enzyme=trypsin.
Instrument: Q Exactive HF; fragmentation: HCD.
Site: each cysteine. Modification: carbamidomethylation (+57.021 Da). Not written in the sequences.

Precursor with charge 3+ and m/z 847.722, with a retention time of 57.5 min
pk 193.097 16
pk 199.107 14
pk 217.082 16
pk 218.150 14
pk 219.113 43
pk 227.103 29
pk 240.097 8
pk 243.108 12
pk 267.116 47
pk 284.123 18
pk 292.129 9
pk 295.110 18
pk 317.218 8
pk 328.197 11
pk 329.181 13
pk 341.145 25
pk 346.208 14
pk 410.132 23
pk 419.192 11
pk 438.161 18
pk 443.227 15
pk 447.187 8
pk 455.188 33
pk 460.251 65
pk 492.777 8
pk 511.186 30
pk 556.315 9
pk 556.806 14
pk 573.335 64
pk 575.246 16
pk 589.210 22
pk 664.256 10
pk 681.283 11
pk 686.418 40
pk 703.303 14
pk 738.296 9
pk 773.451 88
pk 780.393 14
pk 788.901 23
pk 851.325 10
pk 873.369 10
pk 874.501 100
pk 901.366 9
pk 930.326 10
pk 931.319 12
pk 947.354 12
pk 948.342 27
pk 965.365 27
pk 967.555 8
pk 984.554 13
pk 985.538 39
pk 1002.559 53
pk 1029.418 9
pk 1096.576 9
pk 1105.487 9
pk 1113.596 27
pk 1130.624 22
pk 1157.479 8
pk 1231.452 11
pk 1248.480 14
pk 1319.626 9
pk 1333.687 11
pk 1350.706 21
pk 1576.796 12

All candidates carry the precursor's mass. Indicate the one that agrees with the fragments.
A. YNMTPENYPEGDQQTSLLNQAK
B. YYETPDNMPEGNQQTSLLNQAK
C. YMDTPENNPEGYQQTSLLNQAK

C, YMDTPENNPEGYQQTSLLNQAK. Compare the matched b and y ions: 9 for A, 9 for B and 17 for C.

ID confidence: very strong, 99%
What each peak is: 218.150: y2, 346.208: y3, 460.251: y4, 573.335: y5, 686.418: y6, 773.451: y7, 874.501: y8, 1002.559: y9, 1130.624: y10, 1350.706: y12, 1576.796: y14, 788.901: y14(2+), 295.110: b2, 511.186: b4, 851.325: b7, 965.365: b8, 1248.480: b11, 328.197: y3-H2O, 329.181: y3-NH3, 443.227: y4-NH3, 984.554: y9-H2O, 985.538: y9-NH3, 492.777: y9-H2O(2+), 1113.596: y10-NH3, 556.806: y10-H2O(2+), 780.393: y14-NH3(2+), 947.354: b8-H2O, 948.342: b8-NH3, 1231.452: b11-NH3, 267.116: a2, 199.107: internal TP, 217.082: internal DT, 227.103: internal PE, 243.108: internal NQ, 284.123: internal PEG, 292.129: internal YQ, 341.145: internal PEN, 447.187: internal PEGY, 455.188: internal PENN, 575.246: internal PEGYQ, 681.283: internal PENNPE, 703.303: internal PEGYQQ